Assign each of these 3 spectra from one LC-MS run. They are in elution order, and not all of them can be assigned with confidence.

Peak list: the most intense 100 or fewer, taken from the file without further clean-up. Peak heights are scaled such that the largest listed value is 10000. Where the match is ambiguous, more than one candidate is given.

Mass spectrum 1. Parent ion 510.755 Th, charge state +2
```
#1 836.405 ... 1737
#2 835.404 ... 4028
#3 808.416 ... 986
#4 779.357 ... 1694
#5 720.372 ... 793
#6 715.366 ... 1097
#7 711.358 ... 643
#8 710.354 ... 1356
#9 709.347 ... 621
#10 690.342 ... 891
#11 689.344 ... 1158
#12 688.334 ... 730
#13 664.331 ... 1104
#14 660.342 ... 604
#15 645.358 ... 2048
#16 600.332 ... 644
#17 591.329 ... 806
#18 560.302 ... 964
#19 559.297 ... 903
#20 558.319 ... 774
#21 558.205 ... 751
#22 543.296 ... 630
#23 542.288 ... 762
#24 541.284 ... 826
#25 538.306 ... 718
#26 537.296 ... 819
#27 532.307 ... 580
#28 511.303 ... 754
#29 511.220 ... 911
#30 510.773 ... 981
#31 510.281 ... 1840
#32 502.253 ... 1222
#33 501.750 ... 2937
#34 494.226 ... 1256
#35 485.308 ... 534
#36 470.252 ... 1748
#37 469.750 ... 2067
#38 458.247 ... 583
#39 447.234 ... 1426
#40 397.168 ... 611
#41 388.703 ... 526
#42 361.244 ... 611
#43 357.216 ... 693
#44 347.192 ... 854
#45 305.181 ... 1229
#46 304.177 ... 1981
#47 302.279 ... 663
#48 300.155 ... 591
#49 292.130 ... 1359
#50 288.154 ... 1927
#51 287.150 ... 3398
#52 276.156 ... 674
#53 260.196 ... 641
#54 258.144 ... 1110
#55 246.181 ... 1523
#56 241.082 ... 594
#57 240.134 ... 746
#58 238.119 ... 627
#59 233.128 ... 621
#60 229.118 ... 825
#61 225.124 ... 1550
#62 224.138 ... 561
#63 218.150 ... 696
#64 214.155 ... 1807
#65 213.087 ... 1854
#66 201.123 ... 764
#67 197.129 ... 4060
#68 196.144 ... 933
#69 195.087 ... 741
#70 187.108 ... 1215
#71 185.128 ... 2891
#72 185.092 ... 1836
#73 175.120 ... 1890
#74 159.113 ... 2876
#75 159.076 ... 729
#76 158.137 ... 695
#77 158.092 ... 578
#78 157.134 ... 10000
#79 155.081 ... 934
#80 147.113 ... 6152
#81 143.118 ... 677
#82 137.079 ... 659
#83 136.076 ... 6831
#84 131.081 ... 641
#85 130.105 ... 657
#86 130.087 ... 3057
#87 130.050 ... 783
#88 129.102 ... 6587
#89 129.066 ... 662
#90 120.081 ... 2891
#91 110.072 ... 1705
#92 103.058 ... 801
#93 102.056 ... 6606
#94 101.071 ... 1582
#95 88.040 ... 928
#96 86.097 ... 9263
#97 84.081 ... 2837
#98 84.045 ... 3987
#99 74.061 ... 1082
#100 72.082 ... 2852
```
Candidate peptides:
1. QLDGLM[Oxidation]AEK: very likely
Formula: C42H73N11O16S; Backbone bonds with an ion: 6 of 8; Measured neutral mass: 1019.495 Da
Annotated peaks:
mz,ion
84.05,immonium E-H2O
84.08,immonium K-NH3
86.10,immonium L/I
88.04,immonium D
101.07,a1
102.06,immonium E
103.06,immonium E iso1
129.10,y1-H2O
130.09,y1-NH3
130.11,y1-H2O iso1
147.11,y1
214.16,a2
224.14,b2-H2O
225.12,b2-NH3
258.14,y2-H2O
276.16,y2
347.19,y3
397.17,b4-NH3
494.23,y4
501.75,precursor-H2O^2+
502.25,precursor-H2O^2+ iso1
600.33,y6-CH4SO
664.33,y6
715.37,y7-CH4SO
779.36,y7
Apparently also in the isolation window: ALDETETIK (2+, m/z 510.27): b2 185.13, y2 260.20, b3 300.16, y3 361.24, y6 720.37, y7 835.40

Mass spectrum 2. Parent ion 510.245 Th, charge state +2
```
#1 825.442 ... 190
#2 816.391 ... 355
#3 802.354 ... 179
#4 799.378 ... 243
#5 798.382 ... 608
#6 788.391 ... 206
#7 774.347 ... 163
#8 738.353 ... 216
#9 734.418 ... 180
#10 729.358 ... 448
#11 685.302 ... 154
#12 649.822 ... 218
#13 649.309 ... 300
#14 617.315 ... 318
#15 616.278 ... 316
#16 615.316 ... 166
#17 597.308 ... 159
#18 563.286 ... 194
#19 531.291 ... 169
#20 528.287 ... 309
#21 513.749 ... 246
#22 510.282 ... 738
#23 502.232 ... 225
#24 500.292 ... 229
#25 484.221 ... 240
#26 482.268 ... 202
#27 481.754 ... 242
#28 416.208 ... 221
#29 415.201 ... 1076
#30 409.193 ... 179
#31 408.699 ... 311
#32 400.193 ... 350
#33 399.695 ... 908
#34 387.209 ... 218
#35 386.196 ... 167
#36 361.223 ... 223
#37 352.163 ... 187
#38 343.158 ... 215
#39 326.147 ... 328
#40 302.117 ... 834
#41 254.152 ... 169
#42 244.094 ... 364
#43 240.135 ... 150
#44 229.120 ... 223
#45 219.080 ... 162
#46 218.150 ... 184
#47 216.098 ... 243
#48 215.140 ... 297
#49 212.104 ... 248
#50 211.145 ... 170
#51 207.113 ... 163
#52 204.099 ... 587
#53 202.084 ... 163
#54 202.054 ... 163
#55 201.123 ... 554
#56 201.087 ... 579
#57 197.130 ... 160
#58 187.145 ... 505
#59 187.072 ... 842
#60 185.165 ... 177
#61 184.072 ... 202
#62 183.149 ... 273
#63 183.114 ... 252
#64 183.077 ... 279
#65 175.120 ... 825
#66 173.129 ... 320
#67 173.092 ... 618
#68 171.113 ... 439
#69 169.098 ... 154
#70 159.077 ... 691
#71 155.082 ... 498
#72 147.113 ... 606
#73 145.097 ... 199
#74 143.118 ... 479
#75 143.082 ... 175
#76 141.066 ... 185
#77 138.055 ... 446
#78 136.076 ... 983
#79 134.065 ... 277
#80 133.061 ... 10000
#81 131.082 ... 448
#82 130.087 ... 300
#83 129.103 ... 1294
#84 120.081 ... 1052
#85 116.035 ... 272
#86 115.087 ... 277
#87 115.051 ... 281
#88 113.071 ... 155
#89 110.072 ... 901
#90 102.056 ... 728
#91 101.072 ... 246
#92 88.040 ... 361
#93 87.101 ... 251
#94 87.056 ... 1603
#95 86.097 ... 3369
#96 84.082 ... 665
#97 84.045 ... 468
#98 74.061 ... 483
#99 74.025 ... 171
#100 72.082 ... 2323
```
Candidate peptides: none found
Measured neutral mass: 1018.475 Da

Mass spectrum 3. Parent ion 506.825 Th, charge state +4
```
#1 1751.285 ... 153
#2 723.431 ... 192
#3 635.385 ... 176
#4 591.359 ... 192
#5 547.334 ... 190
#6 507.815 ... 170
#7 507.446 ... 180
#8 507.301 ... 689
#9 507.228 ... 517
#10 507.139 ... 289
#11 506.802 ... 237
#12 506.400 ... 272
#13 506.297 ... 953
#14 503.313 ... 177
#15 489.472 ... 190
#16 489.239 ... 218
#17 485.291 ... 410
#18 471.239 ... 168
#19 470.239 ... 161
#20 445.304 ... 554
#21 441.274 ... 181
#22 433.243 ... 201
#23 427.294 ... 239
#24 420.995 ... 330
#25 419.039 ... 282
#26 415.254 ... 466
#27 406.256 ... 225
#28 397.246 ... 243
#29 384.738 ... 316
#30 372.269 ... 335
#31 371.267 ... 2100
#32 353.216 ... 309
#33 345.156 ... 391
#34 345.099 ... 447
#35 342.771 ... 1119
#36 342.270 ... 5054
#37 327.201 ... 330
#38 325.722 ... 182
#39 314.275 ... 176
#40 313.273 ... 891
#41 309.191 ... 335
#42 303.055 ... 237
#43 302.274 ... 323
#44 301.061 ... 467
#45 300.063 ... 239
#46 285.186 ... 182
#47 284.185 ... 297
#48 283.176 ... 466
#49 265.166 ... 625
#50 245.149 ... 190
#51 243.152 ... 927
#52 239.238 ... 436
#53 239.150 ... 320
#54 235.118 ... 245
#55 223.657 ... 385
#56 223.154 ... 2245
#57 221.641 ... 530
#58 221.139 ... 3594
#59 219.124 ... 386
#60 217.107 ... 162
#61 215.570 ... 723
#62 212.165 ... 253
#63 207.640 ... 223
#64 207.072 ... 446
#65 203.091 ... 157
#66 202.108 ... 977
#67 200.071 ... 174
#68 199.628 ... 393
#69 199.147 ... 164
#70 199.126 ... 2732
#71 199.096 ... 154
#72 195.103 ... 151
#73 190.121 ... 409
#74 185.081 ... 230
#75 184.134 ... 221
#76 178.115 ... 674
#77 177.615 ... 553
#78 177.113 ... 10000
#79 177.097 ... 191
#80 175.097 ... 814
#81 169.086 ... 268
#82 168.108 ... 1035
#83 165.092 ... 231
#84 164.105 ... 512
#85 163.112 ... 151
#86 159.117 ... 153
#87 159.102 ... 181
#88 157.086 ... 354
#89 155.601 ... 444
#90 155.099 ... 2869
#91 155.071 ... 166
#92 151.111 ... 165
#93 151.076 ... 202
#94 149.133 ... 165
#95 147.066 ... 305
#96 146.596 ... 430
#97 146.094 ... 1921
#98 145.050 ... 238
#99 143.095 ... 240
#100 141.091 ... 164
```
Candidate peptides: no confident match
Measured neutral mass: 2023.271 Da

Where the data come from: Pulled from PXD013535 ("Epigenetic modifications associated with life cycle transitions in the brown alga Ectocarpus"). The sample was obtained from Ectocarpus siliculosus. The sample: strain: Ec32; material: histones from isolated nuclei; extract: acid-extracted histones, SDS-PAGE gel band, protease digest. The digesting enzyme was trypsin. Fragment spectra were generated by HCD and measured on Q Exactive HF-X.